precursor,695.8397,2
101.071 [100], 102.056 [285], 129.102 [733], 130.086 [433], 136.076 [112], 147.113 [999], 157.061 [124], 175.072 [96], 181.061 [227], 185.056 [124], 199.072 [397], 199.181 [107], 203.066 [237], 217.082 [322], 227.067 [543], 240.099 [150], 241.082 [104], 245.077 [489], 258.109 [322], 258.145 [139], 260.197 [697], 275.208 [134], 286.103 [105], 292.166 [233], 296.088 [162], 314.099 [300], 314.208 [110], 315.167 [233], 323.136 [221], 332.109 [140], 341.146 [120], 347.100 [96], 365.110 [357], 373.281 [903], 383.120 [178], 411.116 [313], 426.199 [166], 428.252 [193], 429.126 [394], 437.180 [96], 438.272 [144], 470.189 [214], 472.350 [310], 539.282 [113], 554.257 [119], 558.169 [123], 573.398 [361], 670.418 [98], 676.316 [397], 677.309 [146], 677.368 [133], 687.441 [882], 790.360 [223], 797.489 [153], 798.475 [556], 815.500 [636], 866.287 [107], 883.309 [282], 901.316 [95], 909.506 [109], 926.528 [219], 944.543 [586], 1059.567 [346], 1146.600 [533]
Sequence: EDSDEQNTVLLK
Certainty: confident, 99%
Mods: none
Precursor error: +1.8 ppm
Cleavages seen: 10 of 11
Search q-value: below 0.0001
Order not shown by the fragments: E1-D2
Annotated peaks: 147.11: y1 | 260.20: y2 | 373.28: y3 | 472.35: y4 | 573.40: y5 | 687.44: y6 | 815.50: y7 | 944.54: y8 | 1059.57: y9 | 1146.60: y10 | 245.08: b2 | 332.11: b3 | 129.10: y1-18 | 130.09: y1-17 | 670.42: y6-17 | 797.49: y7-18 | 798.48: y7-17 | 926.53: y8-18 | 227.07: b2-18 | 314.10: b3-18 | 429.13: b4-18 | 558.17: b5-18 | 901.32: b8-18 | 102.06: a1 | 217.08: a2 | 175.07: internal DS-28 | 185.06: internal DS-18 | 203.07: internal DS | 240.10: internal EQ-18 | 258.11: internal EQ | 314.21: internal TVL | 315.17: internal NTV | 428.25: internal NTVL | 101.07: imm(Q)

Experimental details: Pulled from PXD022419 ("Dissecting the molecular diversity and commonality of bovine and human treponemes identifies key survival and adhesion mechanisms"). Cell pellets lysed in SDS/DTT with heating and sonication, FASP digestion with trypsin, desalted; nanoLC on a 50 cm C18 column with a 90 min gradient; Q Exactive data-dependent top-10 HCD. Conditions of this sample: organism: Treponema phagedenis; material: cell pellet. Proteolytic enzyme: trypsin. The instrument in this experiment was Q Exactive.